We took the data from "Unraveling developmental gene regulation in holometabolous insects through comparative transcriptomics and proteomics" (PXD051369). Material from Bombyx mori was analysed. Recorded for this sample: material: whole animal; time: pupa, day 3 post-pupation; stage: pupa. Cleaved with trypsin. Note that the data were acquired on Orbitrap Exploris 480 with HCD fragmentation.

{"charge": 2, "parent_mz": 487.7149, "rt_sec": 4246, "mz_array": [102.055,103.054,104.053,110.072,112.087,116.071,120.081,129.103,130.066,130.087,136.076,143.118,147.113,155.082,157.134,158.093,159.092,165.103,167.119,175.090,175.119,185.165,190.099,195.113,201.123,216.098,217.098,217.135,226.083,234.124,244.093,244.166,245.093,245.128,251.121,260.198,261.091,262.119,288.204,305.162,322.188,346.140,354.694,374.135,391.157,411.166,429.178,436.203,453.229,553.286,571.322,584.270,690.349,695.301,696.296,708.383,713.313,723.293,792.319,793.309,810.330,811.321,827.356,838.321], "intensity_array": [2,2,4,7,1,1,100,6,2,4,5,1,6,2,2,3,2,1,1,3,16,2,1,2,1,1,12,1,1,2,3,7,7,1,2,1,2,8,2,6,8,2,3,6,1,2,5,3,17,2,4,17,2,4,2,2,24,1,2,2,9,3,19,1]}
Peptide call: FNEMMFR
ID confidence: firm
Runners-up: nothing close
PTMs: none | Matched intensity: 70% | Backbone bonds with an ion: 6 of 6 | Taxon: Bombyx mori | Neutral mass: 973.415 Da | Residues whose order the peaks leave open: none
Peak assignments: {"imm. E": 102.055, "imm. M": 104.053, "imm. R-NH3": 112.087, "imm. F": 120.081, "y1-NH3": 158.093, "y1": 175.119, "int NE-CO": 216.098, "int NE-H2O": 226.083, "a2": 234.124, "int NE": 244.093, "b2-NH3": 245.093, "int EM": 261.091, "b2": 262.119, "y2-NH3": 305.162, "y2": 322.188, "b3-NH3": 374.135, "y3-NH3": 436.203, "y3": 453.229, "y4": 584.270, "y5-H2O": 695.301, "y5": 713.313, "y6-NH3": 810.330, "y6": 827.356}